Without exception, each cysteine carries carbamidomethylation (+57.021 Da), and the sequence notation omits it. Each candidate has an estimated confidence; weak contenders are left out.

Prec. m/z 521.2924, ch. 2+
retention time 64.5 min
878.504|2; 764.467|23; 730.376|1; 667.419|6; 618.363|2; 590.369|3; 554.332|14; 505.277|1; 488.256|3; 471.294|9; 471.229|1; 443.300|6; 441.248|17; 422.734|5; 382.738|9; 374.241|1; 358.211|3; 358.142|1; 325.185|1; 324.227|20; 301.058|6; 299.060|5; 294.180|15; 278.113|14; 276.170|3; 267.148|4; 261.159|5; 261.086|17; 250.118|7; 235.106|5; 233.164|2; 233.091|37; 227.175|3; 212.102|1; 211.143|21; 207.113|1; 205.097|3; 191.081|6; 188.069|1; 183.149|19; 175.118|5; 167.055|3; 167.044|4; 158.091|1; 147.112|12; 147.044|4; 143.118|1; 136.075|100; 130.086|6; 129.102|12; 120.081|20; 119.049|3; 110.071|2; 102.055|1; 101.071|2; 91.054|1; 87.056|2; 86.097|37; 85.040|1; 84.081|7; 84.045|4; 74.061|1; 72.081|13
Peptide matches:
1. YNPLLFFK (99%)
Precursor mass error: +0.7 ppm | Intensity explained: 75% | Backbone bonds with an ion: 7 of 7 | Source protein: Nudix hydrolase domain-containing protein (PTTT1_LOCUS1639, A0A8J9WZC2) | Residues: 30-37 | Measured neutral mass: 1040.570 Da | Order taken from the database: none
Peaks accounted for: K-NH3 immonium (84.081) | L/I immonium (86.097) | N immonium (87.056) | F immonium (120.081) | y1-H2O (129.102) | y1-NH3 (130.086) | Y immonium (136.075) | y1 (147.112) | internal PL-CO (183.149) | internal PL (211.143) | internal NP (212.102) | internal LL (227.175) | internal LF-CO (233.164) | a2 (250.118) | b2-NH3 (261.086) | internal LF (261.159) | y2-H2O (276.170) | b2 (278.113) | y2 (294.180) | internal PLL (324.227) | internal NPL (325.185) | b3-NH3 (358.142) | internal LLF (374.241) | y6++ (382.738) | y3 (441.248) | internal PLLF (471.294) | y4 (554.332) | internal PLLFF (618.363) | y5 (667.419) | y6 (764.467) | y7 (878.504)

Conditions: The analysed material came from Phaeodactylum tricornutum. Sample details: material: cells. The digesting enzyme was trypsin. The spectra were recorded on Q Exactive Plus.